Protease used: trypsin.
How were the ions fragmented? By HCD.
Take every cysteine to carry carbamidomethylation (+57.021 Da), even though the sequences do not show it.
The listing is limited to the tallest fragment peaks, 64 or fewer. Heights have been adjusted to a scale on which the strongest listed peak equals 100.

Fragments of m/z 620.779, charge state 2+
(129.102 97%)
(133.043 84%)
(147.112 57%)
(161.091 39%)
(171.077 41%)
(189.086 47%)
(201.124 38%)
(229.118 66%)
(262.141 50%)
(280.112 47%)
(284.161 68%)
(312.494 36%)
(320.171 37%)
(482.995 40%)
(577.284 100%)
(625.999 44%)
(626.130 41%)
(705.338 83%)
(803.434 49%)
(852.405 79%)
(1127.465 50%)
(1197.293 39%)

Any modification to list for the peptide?
No, none to report.

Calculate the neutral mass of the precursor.
By the relation M = (m/z − 1.00728) × 2, M is 1239.543 Da.

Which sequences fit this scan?
IDCFQSDIDK
Assignment confidence: near certain, 99%

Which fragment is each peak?
129.102 (y1-H2O) | 133.043 (imm(C(cam))) | 147.112 (y1) | 201.124 (a2) | 229.118 (b2) | 262.141 (y2) | 577.284 (y5) | 705.338 (y6) | 852.405 (y7) | 1127.465 (y9)

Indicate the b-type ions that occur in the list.
b2.

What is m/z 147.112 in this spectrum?
Ion: y1. m/z: 147.112. Corresponds to the last residue (K), charge 1+.

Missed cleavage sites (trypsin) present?
The peptide contains none.